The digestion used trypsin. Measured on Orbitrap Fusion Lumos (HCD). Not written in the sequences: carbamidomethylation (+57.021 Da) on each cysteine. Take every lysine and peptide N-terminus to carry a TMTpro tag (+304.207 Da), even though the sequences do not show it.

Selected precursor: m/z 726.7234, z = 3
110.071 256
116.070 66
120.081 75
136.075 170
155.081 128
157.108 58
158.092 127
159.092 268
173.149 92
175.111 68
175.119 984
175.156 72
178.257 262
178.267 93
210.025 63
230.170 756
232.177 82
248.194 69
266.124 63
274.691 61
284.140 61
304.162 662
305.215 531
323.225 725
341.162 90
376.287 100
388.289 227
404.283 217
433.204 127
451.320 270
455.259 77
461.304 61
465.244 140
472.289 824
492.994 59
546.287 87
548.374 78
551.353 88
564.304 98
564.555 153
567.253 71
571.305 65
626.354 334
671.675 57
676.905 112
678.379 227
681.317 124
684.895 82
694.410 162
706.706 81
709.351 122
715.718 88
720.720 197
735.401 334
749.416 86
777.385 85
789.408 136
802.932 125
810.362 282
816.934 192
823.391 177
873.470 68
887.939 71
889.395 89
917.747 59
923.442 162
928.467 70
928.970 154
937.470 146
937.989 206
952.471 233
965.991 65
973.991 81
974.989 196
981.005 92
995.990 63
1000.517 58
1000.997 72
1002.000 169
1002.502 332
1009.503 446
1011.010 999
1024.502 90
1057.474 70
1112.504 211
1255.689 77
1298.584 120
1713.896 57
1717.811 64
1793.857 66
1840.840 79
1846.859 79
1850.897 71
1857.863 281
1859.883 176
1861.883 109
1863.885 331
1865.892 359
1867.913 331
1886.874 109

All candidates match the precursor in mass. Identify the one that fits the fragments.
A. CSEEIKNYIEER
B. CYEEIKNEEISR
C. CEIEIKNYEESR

A; CSEEIKNYIEER. Totals of matched b and y ions: 20 for A, 4 for B and 4 for C.

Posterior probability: 0.90
What each peak is: 175.12 is y1, 304.16 is y2, 433.20 is y3, 546.29 is y4, 709.35 is y5, 823.39 is y6, 1255.69 is y7, 684.90 is y8^2, 749.42 is y9^2, 1713.90 is y11, 465.24 is b1, 681.32 is b3, 810.36 is b4, 923.44 is b5, 678.38 is b6^2, 735.40 is b7^2, 816.93 is b8^2, 873.47 is b9^2, 937.99 is b10^2, 1002.50 is b11^2, 157.11 is y1-H2O, 158.09 is y1-NH3, 720.72 is precursor-H2O^3, 136.08 is imm Y, 305.22 is cleaved tag